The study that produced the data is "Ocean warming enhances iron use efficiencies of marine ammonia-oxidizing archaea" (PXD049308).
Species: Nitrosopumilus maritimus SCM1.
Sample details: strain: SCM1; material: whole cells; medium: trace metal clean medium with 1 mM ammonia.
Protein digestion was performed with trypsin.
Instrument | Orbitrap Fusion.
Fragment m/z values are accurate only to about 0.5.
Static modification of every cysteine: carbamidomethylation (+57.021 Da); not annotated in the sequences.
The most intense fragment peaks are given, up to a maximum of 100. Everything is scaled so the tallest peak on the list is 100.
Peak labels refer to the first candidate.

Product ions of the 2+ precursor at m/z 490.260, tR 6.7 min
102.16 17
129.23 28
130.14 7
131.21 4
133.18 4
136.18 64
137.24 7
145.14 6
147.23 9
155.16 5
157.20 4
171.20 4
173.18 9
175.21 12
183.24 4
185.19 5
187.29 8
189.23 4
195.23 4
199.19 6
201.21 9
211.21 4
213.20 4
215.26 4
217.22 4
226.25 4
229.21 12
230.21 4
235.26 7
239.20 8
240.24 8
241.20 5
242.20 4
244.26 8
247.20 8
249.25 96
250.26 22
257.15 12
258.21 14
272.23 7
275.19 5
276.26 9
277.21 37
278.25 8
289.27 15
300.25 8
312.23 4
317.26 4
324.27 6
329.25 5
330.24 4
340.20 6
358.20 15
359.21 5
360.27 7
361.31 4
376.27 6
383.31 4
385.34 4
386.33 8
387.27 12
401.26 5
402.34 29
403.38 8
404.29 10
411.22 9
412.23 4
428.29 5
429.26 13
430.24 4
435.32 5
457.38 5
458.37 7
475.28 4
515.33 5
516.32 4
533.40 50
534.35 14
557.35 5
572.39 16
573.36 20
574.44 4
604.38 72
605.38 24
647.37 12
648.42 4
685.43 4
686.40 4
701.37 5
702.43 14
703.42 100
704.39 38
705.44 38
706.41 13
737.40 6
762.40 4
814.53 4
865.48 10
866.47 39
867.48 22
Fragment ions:
129.23,y1-H2O
136.18,Imm-Y
147.23,y1
249.25,a2
258.21,y2-H2O or y4-H2O 2+
276.26,y2
277.21,b2
358.20,b3-H2O
359.21,b3-H2O iso1
376.27,b3
387.27,y3-NH3
404.29,y3
429.26,b4-H2O
430.24,b4-H2O iso1
515.33,y4-H2O
533.40,y4
534.35,y4 iso1
604.38,y5
605.38,y5 iso1
685.43,y6-H2O
703.42,y6
866.47,y7
867.48,y7 iso1
Best candidate: IYVAEQEK
Estimated confidence: very strong
Chemical formula: C44H70N10O15 | Calculated monoisotopic mass: 978.5022 Da | Backbone bonds with an ion: 7 of 7 | Source protein: RiboL-PSP-HEPN domain-containing protein (Nmar_0887, A9A272) | Organism: Nitrosopumilus maritimus | Measured neutral mass: 978.505 Da | Order not fixed by the main ion series: none